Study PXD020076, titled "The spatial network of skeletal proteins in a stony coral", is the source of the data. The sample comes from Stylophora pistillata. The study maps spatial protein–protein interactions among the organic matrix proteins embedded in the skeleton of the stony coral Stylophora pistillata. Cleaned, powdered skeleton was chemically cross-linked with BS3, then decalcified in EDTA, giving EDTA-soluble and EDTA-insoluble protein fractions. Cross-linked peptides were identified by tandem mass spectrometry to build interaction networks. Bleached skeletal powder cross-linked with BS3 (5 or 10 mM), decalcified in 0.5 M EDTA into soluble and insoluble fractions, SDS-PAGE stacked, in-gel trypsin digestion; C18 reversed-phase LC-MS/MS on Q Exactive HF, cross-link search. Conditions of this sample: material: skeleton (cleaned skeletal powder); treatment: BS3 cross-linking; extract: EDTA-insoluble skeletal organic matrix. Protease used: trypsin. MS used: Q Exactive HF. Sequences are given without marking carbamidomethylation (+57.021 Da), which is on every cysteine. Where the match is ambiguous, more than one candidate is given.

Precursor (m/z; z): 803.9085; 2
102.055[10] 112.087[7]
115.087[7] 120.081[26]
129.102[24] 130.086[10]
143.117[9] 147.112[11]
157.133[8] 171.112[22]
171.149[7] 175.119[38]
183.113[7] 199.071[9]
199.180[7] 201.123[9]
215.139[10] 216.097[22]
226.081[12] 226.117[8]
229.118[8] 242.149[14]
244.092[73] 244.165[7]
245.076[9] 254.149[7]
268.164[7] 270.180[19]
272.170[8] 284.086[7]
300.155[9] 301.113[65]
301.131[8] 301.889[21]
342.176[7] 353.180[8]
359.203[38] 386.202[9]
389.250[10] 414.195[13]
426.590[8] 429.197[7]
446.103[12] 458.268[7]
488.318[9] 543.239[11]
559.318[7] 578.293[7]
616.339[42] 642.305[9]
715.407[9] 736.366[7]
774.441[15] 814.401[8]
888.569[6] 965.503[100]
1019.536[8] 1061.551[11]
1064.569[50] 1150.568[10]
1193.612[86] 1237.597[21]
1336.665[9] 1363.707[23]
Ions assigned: 175.119 y1 +R | 359.203 y3 +PS | 458.268 y4 +V | 559.318 y5 +T | 616.339 y6 +G | 715.407 y7 +V | 965.503 y9 +YS | 1064.569 y10 +V | 1193.612 y11 +E | 1363.707 y13 +GI | 244.092 b2 +NE | 301.113 b3 +G | 414.195 b4 +I | 543.239 b5 +E | 642.305 b6 +V | 342.176 y3-NH3 | 226.081 b2-H2O | 284.086 b3-NH3 | 216.097 a2 | 386.202 a4 | 143.117 int. GI-CO | 171.112 int. GI | 183.113 int. TV-H2O | 201.123 int. TV | 229.118 int. EV | 300.155 int. EGI | 429.197 int. EGIE | 102.055 imm E | 112.087 imm R-NH3
Possible peptides:
  NEGIEVYSVGTVPSR | very high
Modifications: none
Calculated monoisotopic mass: 1605.7999 Da
Precursor error: +1.6 ppm
Neutral mass: 1605.802 Da
Residues whose order the peaks leave open: N1-E2, Y7-S8, P13-S14